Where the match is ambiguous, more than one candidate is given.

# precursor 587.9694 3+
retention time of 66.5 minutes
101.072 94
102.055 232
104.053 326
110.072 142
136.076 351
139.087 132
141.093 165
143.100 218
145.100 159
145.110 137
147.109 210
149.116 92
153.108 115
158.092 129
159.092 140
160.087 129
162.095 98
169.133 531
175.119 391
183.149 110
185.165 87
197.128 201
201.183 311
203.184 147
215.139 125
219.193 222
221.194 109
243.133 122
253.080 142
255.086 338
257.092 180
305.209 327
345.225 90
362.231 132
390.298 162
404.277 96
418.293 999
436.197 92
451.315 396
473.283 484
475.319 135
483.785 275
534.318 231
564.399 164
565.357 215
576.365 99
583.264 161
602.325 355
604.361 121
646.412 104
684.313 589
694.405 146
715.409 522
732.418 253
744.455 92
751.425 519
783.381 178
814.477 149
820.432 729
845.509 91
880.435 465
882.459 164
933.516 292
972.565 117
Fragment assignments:
| m/z | ion |
|---|---|
| 175.119 | y1 |
| 436.197 | y3 |
| 583.264 | y4 |
| 684.313 | y5 |
| 783.381 | y6 |
| 880.435 | y7 |
| 418.293 | b1 |
| 565.357 | b2 |
| 694.405 | b3 |
| 751.425 | b4 |
| 882.459 | b5 |
| 158.092 | y1-NH3 |
| 390.298 | a1 |
| 102.055 | immonium E |
| 104.053 | immonium M |
Peptide: (itraq8)-IFEGMPVTFTC(cam)R
Confidence: 0.99
Not ruled out: none found
Modified residues: an iTRAQ 8-plex tag on the N-terminus and carbamidomethylation on C11 | Molecular formula: C72[13C]7H124N19[15N]O21S2 | Calculated mass: 1760.8897 Da | Matched intensity: 32% | Protein's organism: Homo sapiens | Neutral mass: 1760.886 Da | Stretches of unproven order: T10-C11

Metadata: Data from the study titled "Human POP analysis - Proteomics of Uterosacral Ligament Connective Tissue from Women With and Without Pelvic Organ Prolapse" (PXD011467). The biological material was derived from Homo sapiens. Recorded for this sample: material: uterosacral ligament connective tissue. The proteins had been digested by trypsin. MS used: Q Exactive.